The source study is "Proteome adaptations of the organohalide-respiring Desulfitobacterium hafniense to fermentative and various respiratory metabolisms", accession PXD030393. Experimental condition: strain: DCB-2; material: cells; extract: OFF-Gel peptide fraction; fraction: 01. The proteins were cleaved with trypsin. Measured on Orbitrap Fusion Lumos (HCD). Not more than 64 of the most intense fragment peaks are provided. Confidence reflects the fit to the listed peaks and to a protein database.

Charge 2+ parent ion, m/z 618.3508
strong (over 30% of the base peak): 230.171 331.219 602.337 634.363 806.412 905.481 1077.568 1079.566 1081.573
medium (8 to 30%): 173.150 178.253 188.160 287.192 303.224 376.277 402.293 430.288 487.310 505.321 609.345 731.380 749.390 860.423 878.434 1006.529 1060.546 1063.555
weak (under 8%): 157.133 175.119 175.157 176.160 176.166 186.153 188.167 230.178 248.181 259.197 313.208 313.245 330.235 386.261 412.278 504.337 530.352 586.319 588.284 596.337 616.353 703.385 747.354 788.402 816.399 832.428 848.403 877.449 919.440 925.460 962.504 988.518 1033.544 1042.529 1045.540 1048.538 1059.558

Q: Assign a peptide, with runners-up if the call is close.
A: [+229.1629]-TVGDEQ[+0.9840]K[+229.1629], very strong

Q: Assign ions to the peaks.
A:
- y1, 376.277
- y2, 505.321
- y3, 634.363
- y4, 749.390
- y5, 806.412
- y6, 905.481
- b1, 331.219
- b2, 430.288
- b3, 487.310
- b4, 602.337
- b5, 731.380
- b6, 860.423
- y3-H2O, 616.353
- y5-H2O, 788.402
- b2-H2O, 412.278
- a1, 303.224
- a2, 402.293
- a5, 703.385
- a6, 832.428
- parent-H2O 2+, 609.345
- cleaved tag, 230.171

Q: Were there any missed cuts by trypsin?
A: Zero.

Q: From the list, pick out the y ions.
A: y1, y2, y3, y4, y5 and y6.

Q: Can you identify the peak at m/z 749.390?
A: m/z 749.390, ion y4, the last 4 residues (DEQK), charge 1+.

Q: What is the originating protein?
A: Putative cell wall binding repeat 2-containing protein (Dhaf_4483, B8FWI6), residues 413 to 419.